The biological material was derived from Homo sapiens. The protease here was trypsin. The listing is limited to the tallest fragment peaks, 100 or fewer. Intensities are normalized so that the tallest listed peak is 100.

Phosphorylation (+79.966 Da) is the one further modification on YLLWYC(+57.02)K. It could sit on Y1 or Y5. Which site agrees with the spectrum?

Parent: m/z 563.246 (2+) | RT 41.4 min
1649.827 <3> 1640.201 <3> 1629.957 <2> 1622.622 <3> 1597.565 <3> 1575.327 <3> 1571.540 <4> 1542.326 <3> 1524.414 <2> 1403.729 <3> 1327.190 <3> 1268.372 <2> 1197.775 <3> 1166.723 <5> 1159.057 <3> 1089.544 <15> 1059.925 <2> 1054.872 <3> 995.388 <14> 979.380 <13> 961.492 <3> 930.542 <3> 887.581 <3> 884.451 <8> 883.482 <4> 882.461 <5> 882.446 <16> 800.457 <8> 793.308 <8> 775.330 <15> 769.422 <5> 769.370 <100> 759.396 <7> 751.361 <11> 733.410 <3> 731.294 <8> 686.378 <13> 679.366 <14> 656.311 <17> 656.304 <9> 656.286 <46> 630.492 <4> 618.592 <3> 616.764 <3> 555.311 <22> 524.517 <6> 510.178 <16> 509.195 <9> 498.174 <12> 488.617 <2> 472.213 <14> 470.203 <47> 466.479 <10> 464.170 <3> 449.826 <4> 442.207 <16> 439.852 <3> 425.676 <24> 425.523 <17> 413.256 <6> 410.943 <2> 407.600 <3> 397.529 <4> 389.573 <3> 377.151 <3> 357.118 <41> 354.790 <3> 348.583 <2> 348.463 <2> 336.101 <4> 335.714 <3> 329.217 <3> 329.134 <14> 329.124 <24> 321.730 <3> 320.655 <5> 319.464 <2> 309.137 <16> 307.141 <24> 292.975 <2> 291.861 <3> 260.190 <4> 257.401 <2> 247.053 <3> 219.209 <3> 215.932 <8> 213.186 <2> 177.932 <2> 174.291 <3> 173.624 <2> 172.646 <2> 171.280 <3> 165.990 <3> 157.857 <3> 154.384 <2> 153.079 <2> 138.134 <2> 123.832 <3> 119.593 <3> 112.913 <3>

Y1 fits b3 at 470.203, b4 at 656.286 and y5 at 769.370; the alternative, Y5, fails to. It sits on Y1: Y(+79.97)LLWYC(+57.02)K.

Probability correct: 99%
Matched peaks: y2 307.141; y5 769.370; y6 882.461; b2 357.118; b3 470.203; b4 656.286; b6 979.380; a2 329.124; a3 442.207; internal LLW 413.256; internal WYC(+57.02) 510.178